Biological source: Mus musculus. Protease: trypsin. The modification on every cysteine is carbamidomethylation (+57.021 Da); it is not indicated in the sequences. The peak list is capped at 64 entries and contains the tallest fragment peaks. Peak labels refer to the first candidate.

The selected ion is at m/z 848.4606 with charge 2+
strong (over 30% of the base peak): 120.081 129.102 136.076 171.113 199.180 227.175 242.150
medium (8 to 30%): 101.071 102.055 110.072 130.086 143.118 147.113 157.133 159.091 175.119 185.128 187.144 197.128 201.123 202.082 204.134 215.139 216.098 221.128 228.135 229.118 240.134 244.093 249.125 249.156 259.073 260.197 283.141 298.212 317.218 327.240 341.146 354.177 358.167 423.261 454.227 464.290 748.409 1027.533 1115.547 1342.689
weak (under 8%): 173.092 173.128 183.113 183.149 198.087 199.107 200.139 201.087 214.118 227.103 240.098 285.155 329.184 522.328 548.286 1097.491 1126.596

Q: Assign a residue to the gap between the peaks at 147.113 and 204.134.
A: Peak-to-peak difference 57.021; matches glycine (G), residue mass 57.021.

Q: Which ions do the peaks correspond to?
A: y1 +K (147.113), y2 +G (204.134), y3 +L (317.218), y4 +F (464.290), y9 (1027.533), y10 +V (1126.596), b2 +VA (171.113), b3 +A (242.150), y1-H2O (129.102), y1-NH3 (130.086), a2 (143.118), internal-INT (329.184), imm F (120.081)

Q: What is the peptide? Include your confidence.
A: VAAINTVGDFMLFLGK - 99%

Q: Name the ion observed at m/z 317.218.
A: The annotation at m/z 317.218 is y3, which stands for the last 3 residues (LGK), charge 1+.

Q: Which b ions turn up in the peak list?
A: b2 and b3.

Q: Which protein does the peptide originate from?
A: Choline transporter-like protein 1 (Slc44a1, Q6X893), residues 528 to 543.